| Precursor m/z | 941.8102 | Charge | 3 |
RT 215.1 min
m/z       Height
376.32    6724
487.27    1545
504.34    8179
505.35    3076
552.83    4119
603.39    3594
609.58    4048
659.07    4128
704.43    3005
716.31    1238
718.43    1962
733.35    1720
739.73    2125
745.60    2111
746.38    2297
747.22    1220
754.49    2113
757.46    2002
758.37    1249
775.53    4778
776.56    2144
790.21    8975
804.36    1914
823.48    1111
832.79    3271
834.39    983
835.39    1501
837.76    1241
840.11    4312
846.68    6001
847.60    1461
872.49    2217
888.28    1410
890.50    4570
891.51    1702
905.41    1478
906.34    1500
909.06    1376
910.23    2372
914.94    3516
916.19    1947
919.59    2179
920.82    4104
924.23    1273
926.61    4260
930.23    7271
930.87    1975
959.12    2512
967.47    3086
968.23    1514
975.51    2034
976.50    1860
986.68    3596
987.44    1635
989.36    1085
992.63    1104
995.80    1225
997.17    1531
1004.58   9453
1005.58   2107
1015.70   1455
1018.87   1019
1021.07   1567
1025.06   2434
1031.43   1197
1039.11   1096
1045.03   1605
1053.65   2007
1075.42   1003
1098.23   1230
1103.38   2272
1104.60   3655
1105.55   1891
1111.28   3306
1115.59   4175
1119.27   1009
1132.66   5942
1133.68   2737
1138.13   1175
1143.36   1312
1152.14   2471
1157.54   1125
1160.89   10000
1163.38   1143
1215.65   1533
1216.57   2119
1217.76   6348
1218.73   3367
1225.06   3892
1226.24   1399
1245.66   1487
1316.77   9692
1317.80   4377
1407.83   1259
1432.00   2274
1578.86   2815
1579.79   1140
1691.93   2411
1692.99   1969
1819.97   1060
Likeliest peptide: (+229.16)-AGTTWTQEIVDM(+15.99)IQNDGDVQK(+229.16) (confidence 99%)
Modified residues: a TMT 6/10/11-plex tag on the N-terminus, oxidation on M12 and a TMT 6/10/11-plex tag on K21 | Monoisotopic mass: 2822.4162 Da | Matched intensity: 60% | Backbone bonds with an ion: 15 of 20
Peak identities:
1160.89,b19^2
1316.77,b10
1004.58,y7
790.21,b12^2
504.34,y2
376.32,y1
1217.76,b9
846.68,b13^2
1132.66,y8
775.53,y5
890.50,y6
1317.80,b10 iso1
1115.59,y8-NH3
659.07,b10^2
1225.06,b20^2
1104.60,b8
603.39,y3
1218.73,b9 iso1
1111.28,b18^2
967.47,b15^2
505.35,y2 iso1
1578.86,b12
1133.68,y8 iso1
1025.06,b16^2
1691.93,b13
746.38,b5
872.49,y6-H2O
776.56,y5 iso1
754.49,y11^2
745.60,y11-H2O^2
1005.58,y7 iso1
975.51,b7
1053.65,b17^2
757.46,y5-H2O
1692.99,b13 iso1
718.43,y4
916.19,y14-H2O^2
1105.55,b8 iso1
891.51,y6 iso1
1215.65,b20-H2O^2
1245.66,y9
758.37,y5-H2O iso1
747.22,b5 iso1
1579.79,b12 iso1
989.36,y15^2
1819.97,b14

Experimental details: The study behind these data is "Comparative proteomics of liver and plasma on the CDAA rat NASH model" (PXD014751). This one is from Rattus norvegicus. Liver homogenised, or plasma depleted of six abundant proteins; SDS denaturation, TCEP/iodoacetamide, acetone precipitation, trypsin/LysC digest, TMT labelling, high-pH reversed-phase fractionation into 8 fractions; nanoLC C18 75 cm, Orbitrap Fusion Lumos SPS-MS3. Sample conditions: strain: Han Wistar (RjHan:WI); time: 12 weeks on diet; diet: CDAA and CSAA animals mixed in one TMT plex. The proteins had been digested by trypsin. Instrument: Orbitrap Fusion Lumos; fragmentation: CID. Fragment m/z values are accurate only to about 0.5.